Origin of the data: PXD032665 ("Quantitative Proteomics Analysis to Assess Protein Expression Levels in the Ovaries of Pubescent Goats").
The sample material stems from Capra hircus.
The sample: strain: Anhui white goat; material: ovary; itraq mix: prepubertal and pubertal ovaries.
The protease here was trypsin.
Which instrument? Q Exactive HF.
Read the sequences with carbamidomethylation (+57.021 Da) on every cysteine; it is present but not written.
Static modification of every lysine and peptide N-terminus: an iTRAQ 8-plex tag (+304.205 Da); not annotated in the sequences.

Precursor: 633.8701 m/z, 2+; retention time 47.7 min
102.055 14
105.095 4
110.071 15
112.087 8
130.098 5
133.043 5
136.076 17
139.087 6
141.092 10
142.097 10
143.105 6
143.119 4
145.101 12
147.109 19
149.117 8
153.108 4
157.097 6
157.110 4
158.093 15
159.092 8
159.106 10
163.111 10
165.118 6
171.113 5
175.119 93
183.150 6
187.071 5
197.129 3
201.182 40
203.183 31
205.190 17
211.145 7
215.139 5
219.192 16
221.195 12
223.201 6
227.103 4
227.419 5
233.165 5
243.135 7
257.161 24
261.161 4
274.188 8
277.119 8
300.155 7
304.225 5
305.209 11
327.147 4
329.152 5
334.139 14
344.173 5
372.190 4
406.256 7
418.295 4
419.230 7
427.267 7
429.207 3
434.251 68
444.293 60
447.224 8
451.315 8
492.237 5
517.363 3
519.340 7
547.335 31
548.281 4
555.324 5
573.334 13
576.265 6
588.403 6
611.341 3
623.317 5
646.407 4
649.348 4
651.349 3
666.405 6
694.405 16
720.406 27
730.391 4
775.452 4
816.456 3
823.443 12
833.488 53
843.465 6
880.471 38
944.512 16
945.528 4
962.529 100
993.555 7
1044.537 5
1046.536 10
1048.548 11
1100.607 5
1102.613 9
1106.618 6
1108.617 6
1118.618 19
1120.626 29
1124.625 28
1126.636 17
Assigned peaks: 175.119 -> y1 +R | 274.188 -> y2 +V | 444.293 -> y4 +GI | 573.334 -> y5 +E | 720.406 -> y6 +F | 833.488 -> y7 +L | 434.251 -> b1 +E | 547.335 -> b2 +L | 694.405 -> b3 +F | 823.443 -> b4 +E | 880.471 -> b5 +G | 993.555 -> b6 +I | 158.093 -> y1-NH3 | 257.161 -> y2-NH3 | 427.267 -> y4-NH3 | 555.324 -> y5-H2O | 816.456 -> y7-NH3 | 406.256 -> a1 | 519.340 -> a2 | 666.405 -> a3 | 300.155 -> int(EGI) | 334.139 -> int(FEG) | 447.224 -> int(LFEG) | 102.055 -> imm(E) | 112.087 -> imm(R-NH3)
Proposed peptide: ELFEGIVR
Est. probability: 99%
Elemental formula: C51[13C]7H95N14[15N]O16
Calculated monoisotopic mass: 1265.7286 Da
Matched intensity: 43%
Bonds covered: 7 of 7
Measured neutral mass: 1265.726 Da
Order not shown by the fragments: none